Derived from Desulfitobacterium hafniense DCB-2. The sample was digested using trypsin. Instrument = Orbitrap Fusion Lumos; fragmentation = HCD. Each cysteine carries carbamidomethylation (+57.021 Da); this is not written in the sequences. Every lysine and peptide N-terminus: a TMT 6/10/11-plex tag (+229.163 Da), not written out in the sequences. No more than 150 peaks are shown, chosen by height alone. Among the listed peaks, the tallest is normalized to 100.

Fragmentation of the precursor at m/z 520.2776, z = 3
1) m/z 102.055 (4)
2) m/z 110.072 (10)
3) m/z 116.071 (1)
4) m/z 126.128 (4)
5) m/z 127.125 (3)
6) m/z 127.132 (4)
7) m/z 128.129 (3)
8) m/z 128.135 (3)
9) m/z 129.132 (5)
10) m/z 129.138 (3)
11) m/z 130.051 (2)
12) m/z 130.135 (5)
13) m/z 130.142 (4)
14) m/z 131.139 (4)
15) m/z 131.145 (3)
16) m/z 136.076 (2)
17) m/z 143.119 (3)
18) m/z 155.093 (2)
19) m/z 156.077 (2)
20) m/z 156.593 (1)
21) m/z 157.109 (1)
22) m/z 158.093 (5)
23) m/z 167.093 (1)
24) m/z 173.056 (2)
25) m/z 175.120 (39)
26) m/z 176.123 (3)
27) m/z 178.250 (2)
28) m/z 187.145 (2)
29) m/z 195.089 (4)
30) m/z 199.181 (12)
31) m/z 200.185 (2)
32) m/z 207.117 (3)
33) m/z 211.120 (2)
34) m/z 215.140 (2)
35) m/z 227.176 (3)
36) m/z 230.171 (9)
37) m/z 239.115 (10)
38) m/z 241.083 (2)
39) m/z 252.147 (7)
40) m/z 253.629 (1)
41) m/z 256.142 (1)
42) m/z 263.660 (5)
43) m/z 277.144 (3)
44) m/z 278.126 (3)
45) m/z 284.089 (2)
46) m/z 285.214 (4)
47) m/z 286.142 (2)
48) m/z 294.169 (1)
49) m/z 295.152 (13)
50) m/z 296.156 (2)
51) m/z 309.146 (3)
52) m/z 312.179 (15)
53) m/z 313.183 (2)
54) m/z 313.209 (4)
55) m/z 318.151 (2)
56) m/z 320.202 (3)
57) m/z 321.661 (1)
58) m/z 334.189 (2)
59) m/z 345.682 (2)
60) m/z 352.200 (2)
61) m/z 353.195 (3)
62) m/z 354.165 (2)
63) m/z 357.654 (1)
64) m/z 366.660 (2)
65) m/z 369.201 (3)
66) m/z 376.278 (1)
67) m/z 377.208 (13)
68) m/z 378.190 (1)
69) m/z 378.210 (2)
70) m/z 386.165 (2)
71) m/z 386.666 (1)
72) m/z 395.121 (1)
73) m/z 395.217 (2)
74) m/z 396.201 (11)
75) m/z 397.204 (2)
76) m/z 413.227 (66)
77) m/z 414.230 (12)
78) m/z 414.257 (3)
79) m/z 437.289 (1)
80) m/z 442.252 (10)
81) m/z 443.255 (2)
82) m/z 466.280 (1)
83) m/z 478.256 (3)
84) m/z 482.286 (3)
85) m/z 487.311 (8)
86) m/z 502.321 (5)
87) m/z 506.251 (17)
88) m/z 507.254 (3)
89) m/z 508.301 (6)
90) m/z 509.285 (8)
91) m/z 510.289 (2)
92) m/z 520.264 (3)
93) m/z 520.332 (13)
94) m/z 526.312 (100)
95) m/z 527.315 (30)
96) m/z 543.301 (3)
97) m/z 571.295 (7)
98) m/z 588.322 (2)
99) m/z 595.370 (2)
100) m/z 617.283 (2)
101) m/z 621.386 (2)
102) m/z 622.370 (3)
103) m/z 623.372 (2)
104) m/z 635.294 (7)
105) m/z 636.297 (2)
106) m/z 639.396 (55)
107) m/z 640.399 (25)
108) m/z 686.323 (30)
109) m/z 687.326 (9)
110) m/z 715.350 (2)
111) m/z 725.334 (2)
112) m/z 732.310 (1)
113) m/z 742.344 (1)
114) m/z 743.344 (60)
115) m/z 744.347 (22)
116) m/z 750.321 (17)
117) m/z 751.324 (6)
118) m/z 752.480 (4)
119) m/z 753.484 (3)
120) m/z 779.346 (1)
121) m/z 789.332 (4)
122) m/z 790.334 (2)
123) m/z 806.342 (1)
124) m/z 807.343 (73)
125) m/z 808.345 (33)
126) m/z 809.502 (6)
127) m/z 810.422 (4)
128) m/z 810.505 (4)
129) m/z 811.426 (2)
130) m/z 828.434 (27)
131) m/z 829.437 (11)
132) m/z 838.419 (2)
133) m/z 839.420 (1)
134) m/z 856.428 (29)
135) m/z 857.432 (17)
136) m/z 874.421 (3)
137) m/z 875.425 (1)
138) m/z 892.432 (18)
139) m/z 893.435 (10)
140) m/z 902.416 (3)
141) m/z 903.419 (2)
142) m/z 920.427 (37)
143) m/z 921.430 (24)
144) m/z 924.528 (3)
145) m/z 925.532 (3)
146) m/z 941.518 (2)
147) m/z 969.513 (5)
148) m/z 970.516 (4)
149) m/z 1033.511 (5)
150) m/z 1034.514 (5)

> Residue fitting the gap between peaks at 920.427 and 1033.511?
The residue matching the gap of 113.084 is leucine or isoleucine (L/I), residue mass 113.084.

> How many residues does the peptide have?
Number of residues: 11.

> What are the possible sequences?
#1 M[Oxidation]EEDGLIITHR | 99%

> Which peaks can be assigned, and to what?
102.055 imm(E), 110.072 imm(H), 126.128 reporter, 127.125 reporter, 127.132 reporter, 128.129 reporter, 128.135 reporter, 129.132 reporter, 129.138 reporter, 130.135 reporter, 130.142 reporter, 131.139 reporter, 131.145 reporter, 156.593 y2^2, 157.109 y1-H2O, 158.093 y1-NH3, 173.056 int. DG, 175.120 y1, 176.123 y1+i, 187.145 int. IT-CO, 199.181 int. LI-CO, 200.185 int. LI-CO+i, 207.117 y3^2, 211.120 int. TH-CO, 215.140 int. IT, 227.176 int. LI, 230.171 cleaved tag, 239.115 int. TH, 263.660 y4^2, 286.142 int. DGL, 294.169 y2-H2O, 295.152 y2-NH3, 296.156 y2-NH3+i, 312.179 y2, 313.183 y2+i, 320.202 y5^2, 334.189 int. ITH-H2O, 352.200 int. ITH, 377.208 b1, 378.210 b1+i, 395.217 y3-H2O, 396.201 y3-NH3, 397.204 y3-NH3+i, 413.227 y3, 414.230 y3+i, 442.252 b2-CH4SO, 443.255 b2-CH4SO+i, 478.256 a2, 506.251 b2, 507.254 b2+i, 508.301 y4-H2O, 509.285 y4-NH3, 510.289 y4-NH3+i, 526.312 y4, 527.315 y4+i, 571.295 b3-CH4SO, 617.283 b3-H2O, 621.386 y5-H2O, 622.370 y5-NH3, 623.372 y5-NH3+i, 635.294 b3, 636.297 b3+i, 639.396 y5, 640.399 y5+i, 686.323 b4-CH4SO, 687.326 b4-CH4SO+i, 732.310 b4-H2O, 743.344 b5-CH4SO, 744.347 b5-CH4SO+i, 750.321 b4, 751.324 b4+i, 752.480 y6, 753.484 y6+i, 779.346 a5, 789.332 b5-H2O, 790.334 b5-H2O+i, 807.343 b5, 808.345 b5+i, 809.502 y7, 810.505 y7+i, 856.428 b6-CH4SO, 857.432 b6-CH4SO+i, 892.432 a6, 893.435 a6+i, 902.416 b6-H2O, 903.419 b6-H2O+i, 920.427 b6, 921.430 b6+i, 924.528 y8, 925.532 y8+i, 969.513 b7-CH4SO, 970.516 b7-CH4SO+i, 1033.511 b7, 1034.514 b7+i

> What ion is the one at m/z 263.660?
The peak at m/z 263.660 belongs to y4^2, i.e. the last 4 residues (ITHR), charge 2+.

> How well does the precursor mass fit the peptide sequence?
The calculated m/z is 520.2747, so the error is +5.5 ppm.

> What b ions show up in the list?
b1, b2, b3, b4, b5, b6 and b7.

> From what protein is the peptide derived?
Transcriptional regulator, GntR family (Dhaf_2547, B8FV65), residues 58 to 68.